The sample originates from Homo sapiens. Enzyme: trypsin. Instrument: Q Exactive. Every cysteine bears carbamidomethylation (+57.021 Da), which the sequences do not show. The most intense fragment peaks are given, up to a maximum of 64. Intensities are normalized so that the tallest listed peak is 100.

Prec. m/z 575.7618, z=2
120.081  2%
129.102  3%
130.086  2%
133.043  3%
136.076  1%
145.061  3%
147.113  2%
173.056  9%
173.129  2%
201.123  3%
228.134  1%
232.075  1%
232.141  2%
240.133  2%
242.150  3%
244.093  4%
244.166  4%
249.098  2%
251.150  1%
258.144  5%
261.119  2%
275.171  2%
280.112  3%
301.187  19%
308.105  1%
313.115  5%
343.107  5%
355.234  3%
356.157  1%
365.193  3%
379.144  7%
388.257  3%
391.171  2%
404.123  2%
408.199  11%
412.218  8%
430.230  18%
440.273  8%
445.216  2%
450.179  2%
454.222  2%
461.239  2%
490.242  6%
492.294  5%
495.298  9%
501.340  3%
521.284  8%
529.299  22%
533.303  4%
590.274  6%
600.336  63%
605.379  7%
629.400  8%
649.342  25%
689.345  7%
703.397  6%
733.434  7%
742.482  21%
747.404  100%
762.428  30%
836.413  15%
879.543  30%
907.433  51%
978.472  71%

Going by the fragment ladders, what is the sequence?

Taking the precursor at m/z 575.7618 with its charge of 2+, we get a neutral mass of 1149.509 Da.

y ions in order from the C-terminus, measured from water plus a proton (19.018):
y1 147.113: +128.095 = K
y2 244.166: +97.053 = P
y3 301.187: +57.021 = G
y4 430.230: +129.043 = E
y5 529.299: +99.069 = V
y6 600.336: +71.037 = A
y7 747.404: +147.068 = F
y8 907.433: +160.029 = C(+57.02)
y9 978.472: +71.039 = A
Remaining mass between the last y ion and MH+: 172.04 = a gap, perhaps D + G

b ladder from the N-terminus, baseline proton = 1.007:
b? 173.056: +172.049 = a gap, perhaps D + G
b? 244.093: +71.037 = A
b? 404.123: +160.030 = C(+57.02)

Result: [172.049]ACFAVEGPK, incomplete where a mass is shown.

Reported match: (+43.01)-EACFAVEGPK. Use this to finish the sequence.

172.049 = (+43.01)-E (calculated 172.048)
Peptide mass: 1149.512 Da (calculated).

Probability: 90%
Annotation:
147.113 → y1
244.166 → y2
301.187 → y3
430.230 → y4
529.299 → y5
600.336 → y6
747.404 → y7
907.433 → y8
454.222 → y8++
978.472 → y9
173.056 → b1
244.093 → b2
404.123 → b3
129.102 → y1-H2O
130.086 → y1-NH3
412.218 → y4-H2O
445.216 → y8-H2O++
145.061 → a1
232.075 → internal-AC
280.112 → internal-CF-CO
308.105 → internal-CF
379.144 → internal-ACF
450.179 → internal-ACFA
120.081 → imm(F)
133.043 → imm(C(cam))